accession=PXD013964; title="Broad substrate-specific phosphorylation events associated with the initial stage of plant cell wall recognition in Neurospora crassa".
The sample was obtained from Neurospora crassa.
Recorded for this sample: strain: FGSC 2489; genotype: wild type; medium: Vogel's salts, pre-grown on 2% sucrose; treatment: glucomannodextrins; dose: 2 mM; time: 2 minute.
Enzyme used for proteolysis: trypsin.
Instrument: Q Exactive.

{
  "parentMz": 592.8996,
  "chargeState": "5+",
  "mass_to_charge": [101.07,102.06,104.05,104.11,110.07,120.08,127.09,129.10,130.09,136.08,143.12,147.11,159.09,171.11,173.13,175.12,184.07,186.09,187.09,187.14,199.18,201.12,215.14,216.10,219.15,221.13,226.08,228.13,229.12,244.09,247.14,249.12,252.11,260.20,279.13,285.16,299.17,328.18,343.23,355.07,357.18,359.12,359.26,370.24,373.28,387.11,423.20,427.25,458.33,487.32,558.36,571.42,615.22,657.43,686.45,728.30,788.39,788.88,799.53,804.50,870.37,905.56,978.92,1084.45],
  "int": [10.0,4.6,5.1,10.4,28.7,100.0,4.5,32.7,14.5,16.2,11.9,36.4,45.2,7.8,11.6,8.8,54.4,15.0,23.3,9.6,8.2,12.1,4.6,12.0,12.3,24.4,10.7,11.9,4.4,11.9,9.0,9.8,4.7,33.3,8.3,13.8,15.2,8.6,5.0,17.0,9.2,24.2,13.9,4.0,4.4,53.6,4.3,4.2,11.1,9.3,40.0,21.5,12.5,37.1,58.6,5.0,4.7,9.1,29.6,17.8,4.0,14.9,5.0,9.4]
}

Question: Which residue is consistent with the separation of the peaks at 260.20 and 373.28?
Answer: For a gap of 113.08, the match is leucine or isoleucine (L/I), with residue mass 113.08.

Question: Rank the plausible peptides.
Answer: NELNHFDVDMHKFDDVVTFVANIIK [99%]

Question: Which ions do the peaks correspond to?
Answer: 102.06 imm. E; 104.05 imm. M; 110.07 imm. H; 120.08 imm. F; 129.10 y1-H2O; 130.09 y1-NH3; 147.11 y1; 187.14 y3^2; 216.10 a2; 226.08 b2-H2O; 244.09 b2; 260.20 y2; 285.16 int. VAN; 299.17 int. ANI; 357.18 b3; 373.28 y3; 487.32 y4; 558.36 y5; 657.43 y6; 804.50 y7; 870.37 b7; 905.56 y8; 978.92 b16^2; 1084.45 b9

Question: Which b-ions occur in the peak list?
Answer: b2, b3, b7, b9 and b16.

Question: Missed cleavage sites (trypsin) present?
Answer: Cleavage was missed after K12, for a total of 1.

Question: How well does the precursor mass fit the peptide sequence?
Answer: The computed m/z is 592.8980; the error is therefore +2.6 ppm.